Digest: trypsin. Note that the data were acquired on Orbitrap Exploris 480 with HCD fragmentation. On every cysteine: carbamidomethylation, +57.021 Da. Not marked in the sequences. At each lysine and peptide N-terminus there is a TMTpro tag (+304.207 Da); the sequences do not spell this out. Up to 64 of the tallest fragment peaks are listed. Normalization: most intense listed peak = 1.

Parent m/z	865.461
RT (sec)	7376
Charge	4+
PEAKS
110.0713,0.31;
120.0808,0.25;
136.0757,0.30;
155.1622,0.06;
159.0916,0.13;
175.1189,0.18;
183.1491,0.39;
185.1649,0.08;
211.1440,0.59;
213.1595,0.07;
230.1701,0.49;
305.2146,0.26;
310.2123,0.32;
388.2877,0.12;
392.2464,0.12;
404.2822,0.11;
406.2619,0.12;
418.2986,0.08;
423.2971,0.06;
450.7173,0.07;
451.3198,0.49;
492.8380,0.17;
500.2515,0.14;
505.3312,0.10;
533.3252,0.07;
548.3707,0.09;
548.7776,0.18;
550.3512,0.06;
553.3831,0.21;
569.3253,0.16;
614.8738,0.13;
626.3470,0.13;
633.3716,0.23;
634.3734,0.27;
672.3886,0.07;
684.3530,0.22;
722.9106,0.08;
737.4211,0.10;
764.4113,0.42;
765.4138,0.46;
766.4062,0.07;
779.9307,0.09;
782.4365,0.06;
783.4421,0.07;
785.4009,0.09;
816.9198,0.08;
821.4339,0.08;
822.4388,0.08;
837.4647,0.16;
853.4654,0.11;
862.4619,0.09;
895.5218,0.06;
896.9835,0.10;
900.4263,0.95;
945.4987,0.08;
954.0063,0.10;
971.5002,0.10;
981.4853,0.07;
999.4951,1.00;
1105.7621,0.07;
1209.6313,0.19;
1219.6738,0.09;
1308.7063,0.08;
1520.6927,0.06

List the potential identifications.
TYN[Deamidated]TDVPLVLMNSFNTDEDTKK
Conf.: confident

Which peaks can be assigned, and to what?
ion	m/z
y1	451.3198
y3 2+	492.8380
y4 2+	550.3512
y5 2+	614.8738
y6 2+	672.3886
y7 2+	722.9106
y8 2+	779.9307
y9 2+	853.4654
y10 2+	896.9835
y11 2+	954.0063
b1	406.2619
b2	569.3253
b3	684.3530
b4	785.4009
b5	900.4263
b6	999.4951
b8	1209.6313
b9	1308.7063
y11-NH3 2+	945.4987
b6-H2O	981.4853
a6	971.5002
internal PL-CO	183.1491
internal LV-CO	185.1649
internal PL	211.1440
internal LV	213.1595
internal VPL	310.2123
internal PLVL	423.2971
Imm-F	120.0808
Imm-Y	136.0757
intact tag	305.2146